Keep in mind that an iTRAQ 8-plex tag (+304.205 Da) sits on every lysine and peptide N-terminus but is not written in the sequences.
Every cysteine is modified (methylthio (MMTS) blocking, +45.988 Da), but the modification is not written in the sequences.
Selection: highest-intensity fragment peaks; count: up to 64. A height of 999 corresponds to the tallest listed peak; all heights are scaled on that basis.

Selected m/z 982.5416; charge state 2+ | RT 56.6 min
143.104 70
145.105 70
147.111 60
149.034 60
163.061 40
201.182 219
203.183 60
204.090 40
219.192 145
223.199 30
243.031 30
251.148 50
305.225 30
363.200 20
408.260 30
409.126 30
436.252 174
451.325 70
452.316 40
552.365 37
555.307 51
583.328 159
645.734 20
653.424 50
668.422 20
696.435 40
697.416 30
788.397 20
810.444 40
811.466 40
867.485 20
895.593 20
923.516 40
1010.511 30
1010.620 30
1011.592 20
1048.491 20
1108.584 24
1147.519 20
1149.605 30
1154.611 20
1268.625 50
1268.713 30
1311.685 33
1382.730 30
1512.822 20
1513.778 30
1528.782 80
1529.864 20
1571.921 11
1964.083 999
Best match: MFIGGLSWDTTK
Probability correct: 99%
Could also be: none found
Formula: C76[13C]14H142N20[15N]2O24S; Calculated monoisotopic mass: 1963.0698 Da; Intensity explained: 51%; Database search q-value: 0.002; Taxon: Homo sapiens; Neutral mass: 1963.069 Da; Order taken from the database: S7-D9
Marked peaks: a1+ (408.260), b1+ (436.252), y1+ (451.325), y2+ (552.365), b2+ (583.328), y3+ (653.424), a3+ (668.422), b5+ (810.444), b6+ (923.516), y9+ (1268.713), b9+ (1311.685), b11+ (1513.778), precursor+ (1964.083)

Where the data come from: Derived from Homo sapiens. Conditions of this sample: strain: Calu-3; material: cells. Enzyme used for proteolysis: trypsin. Acquisition was done on TripleTOF 5600.